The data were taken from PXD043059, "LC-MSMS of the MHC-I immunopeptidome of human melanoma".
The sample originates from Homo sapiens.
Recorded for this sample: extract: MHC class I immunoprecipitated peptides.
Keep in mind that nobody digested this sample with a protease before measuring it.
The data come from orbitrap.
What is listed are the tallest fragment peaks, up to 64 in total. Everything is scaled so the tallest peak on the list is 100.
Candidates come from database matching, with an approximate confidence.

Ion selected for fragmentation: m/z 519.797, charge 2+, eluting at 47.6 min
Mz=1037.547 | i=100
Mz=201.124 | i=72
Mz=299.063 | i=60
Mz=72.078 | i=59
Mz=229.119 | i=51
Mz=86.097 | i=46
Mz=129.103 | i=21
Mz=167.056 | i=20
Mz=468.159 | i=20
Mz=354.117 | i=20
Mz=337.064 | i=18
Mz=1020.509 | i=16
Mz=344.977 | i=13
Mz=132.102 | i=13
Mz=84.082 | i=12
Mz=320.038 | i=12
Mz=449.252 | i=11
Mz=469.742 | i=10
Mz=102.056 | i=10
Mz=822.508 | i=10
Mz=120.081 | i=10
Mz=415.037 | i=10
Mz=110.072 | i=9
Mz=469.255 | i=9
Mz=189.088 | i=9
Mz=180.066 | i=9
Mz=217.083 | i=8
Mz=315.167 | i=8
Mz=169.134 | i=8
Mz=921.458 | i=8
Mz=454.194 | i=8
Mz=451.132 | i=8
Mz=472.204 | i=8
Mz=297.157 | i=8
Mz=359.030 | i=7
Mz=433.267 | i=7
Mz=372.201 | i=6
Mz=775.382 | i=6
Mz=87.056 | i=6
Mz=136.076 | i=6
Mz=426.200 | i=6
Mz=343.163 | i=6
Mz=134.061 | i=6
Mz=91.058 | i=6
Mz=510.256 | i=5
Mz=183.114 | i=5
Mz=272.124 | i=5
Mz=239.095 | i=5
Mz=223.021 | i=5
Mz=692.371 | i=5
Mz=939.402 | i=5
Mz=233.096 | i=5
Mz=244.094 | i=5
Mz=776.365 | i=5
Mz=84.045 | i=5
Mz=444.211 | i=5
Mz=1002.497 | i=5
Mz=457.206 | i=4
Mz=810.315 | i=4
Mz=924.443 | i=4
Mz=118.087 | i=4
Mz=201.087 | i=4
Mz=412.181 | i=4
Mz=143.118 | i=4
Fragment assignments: 132.102 -> y1 +I; 822.508 -> y7; 217.083 -> b2 +SE; 692.371 -> b6; 189.088 -> a2; 84.045 -> immonium E-H2O; 84.082 -> immonium K-NH3; 86.097 -> immonium L/I; 102.056 -> immonium E; 120.081 -> immonium F
Top candidate: SEFSKISKI
Reliability: about even
Next best: none found
Measured neutral mass: 1037.579 Da